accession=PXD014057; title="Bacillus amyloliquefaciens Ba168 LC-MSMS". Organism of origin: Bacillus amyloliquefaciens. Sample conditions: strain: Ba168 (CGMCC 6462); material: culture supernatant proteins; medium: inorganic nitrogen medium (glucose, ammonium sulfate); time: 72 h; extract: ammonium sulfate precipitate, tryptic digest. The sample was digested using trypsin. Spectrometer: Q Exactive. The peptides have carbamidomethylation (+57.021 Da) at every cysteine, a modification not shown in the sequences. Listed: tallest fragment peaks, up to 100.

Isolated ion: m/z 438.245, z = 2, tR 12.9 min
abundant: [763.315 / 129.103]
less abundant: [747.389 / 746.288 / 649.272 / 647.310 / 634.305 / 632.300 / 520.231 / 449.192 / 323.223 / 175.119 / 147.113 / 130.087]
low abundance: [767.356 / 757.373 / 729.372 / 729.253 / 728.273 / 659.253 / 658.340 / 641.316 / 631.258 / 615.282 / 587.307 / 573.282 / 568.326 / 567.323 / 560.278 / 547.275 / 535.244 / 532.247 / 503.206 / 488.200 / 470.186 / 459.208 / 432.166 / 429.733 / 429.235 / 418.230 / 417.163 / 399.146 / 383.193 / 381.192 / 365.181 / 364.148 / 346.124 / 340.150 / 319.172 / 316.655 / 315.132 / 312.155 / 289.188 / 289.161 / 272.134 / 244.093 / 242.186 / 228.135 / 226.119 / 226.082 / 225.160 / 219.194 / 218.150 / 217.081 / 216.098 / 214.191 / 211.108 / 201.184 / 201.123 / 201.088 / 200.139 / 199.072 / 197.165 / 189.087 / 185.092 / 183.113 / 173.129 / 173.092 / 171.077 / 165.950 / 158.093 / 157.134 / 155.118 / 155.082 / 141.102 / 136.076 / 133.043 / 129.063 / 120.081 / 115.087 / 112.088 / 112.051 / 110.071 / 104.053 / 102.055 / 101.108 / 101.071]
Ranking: {"KLSEEAAK": "99%"}
PTMs: none
Molecular formula: C37H66N10O14
Monoisotopic mass: 874.4760 Da
Intensity explained: 45%
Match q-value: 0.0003
Organism: Bacillus amyloliquefaciens
Observed mass: 874.475 Da
Order not fixed by the main ion series: none
Annotated peaks:
m/z 101.108: a1
m/z 102.055: Imm-E
m/z 129.103: y1-H2O
m/z 130.087: y1-NH3
m/z 147.113: y1
m/z 200.139: y2-H2O
m/z 201.123: y2-NH3
m/z 214.191: a2
m/z 218.150: y2
m/z 225.160: b2-NH3
m/z 242.186: b2
m/z 289.188: y3
m/z 346.124: internal SEE
m/z 417.163: internal SEEA
m/z 418.230: y4
m/z 429.733: p-NH3^2
m/z 459.208: internal LSEE
m/z 547.275: y5
m/z 587.307: b5
m/z 634.305: y6
m/z 641.316: b6-NH3
m/z 658.340: b6
m/z 729.372: b7
m/z 747.389: y7